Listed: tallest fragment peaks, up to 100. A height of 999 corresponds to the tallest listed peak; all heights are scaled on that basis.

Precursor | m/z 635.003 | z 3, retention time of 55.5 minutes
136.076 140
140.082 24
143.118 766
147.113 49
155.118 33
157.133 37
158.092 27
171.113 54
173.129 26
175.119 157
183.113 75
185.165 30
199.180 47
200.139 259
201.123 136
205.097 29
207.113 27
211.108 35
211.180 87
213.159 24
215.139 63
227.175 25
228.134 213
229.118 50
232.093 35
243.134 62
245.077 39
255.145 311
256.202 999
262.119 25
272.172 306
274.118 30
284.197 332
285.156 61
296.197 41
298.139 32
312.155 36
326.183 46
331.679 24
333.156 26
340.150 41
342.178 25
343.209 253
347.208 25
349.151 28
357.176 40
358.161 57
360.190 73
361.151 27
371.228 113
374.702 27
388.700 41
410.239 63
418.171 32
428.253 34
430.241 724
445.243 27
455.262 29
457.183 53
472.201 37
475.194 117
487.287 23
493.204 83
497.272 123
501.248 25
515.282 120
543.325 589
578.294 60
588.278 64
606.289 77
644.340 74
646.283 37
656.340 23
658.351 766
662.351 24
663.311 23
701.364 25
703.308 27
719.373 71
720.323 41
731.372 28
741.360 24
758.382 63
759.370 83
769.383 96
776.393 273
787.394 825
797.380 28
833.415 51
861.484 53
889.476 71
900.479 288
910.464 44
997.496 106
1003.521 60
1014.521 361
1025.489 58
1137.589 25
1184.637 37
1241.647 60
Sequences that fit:
1) (+57.02)-LISGSFGGINLEDISAPR - 70%
2) (+57.02)-LLSGSFGGINLEDISAPR - 15%
3) something else - 15%
Leucine and isoleucine cannot be told apart here.
Identified fragments, taking the likeliest candidate: 175.119 -> y1; 272.172 -> y2; 343.209 -> y3; 430.241 -> y4; 543.325 -> y5; 658.351 -> y6; 787.394 -> y7; 900.479 -> y8; 1014.521 -> y9; 1184.637 -> y11; 1241.647 -> y12; 171.113 -> b1; 284.197 -> b2; 371.228 -> b3; 428.253 -> b4; 515.282 -> b5; 662.351 -> b6; 719.373 -> b7; 776.393 -> b8; 889.476 -> b9; 1003.521 -> b10; 158.092 -> y1-NH3; 255.145 -> y2-NH3; 326.183 -> y3-NH3; 207.113 -> y4-NH3(2+); 769.383 -> y7-H2O; 997.496 -> y9-NH3; 410.239 -> b4-H2O; 497.272 -> b5-H2O; 644.340 -> b6-H2O; 701.364 -> b7-H2O; 758.382 -> b8-H2O; 143.118 -> a1; 256.202 -> a2; 487.287 -> a5; 861.484 -> a9; 173.129 -> internal-IS-CO; 183.113 -> internal-IS-H2O; 200.139 -> internal-IN-CO; 201.123 -> internal-IS; 205.097 -> internal-FG; 215.139 -> internal-LE-CO; 228.134 -> internal-IN; 229.118 -> internal-DI; 232.093 -> internal-SGS; 243.134 -> internal-LE; 245.077 -> internal-ED; 262.119 -> internal-FGG; 285.156 -> internal-GIN; 340.150 -> internal-LED-H2O; 342.178 -> internal-GGIN; 349.151 -> internal-GSFG; 357.176 -> internal-NLE; 358.161 -> internal-LED; 472.201 -> internal-NLED

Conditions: Digestion protease: trypsin. Measured on Q Exactive (HCD).